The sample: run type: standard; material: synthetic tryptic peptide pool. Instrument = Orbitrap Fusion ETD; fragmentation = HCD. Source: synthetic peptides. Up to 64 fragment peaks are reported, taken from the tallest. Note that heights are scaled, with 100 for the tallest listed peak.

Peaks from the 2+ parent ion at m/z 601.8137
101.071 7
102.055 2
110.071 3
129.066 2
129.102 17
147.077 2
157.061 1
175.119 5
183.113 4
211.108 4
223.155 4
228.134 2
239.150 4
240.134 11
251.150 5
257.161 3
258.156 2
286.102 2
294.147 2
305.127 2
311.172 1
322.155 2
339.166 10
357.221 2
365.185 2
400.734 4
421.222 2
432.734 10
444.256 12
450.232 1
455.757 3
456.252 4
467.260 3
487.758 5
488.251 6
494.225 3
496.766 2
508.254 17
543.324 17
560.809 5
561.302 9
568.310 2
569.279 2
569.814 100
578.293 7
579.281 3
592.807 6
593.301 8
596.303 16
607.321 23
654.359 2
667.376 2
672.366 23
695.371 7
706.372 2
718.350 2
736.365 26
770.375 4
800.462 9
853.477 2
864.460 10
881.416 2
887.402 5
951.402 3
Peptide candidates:
  [Gln->pyro-Glu]-QVQKEVSVM[Oxidation]R (confidence 0.99)
Molecular formula: C50H87N15O17S | Precursor error: +0.3 ppm | Intensity explained: 78% | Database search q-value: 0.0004
Peak identities: 101.07 -> imm(Q) | 102.06 -> imm(E) | 175.12 -> y1 | 183.11 -> a2 | 211.11 -> b2 | 258.16 -> y2-CH4SO | 305.13 -> y2-NH3 | 311.17 -> a3 | 322.16 -> y2 | 339.17 -> b3 | 357.22 -> y3-CH4SO | 400.73 -> y7-CH4SO(2+) | 421.22 -> y3 | 432.73 -> y7(2+) | 444.26 -> y4-CH4SO | 450.23 -> b4-NH3 | 467.26 -> b4 | 487.76 -> y8-H2O(2+) | 488.25 -> y8-NH3(2+) | 496.77 -> y8(2+) | 508.25 -> y4 | 543.32 -> y5-CH4SO | 568.31 -> a5 | 569.81 -> precursor-CH4SO(2+) | 578.29 -> b5-H2O | 579.28 -> b5-NH3 | 592.81 -> precursor-H2O(2+) | 593.30 -> precursor-NH3(2+) | 596.30 -> b5 | 607.32 -> y5 | 667.38 -> a6 | 672.37 -> y6-CH4SO | 695.37 -> b6 | 718.35 -> y6-H2O | 736.37 -> y6 | 800.46 -> y7-CH4SO | 864.46 -> y7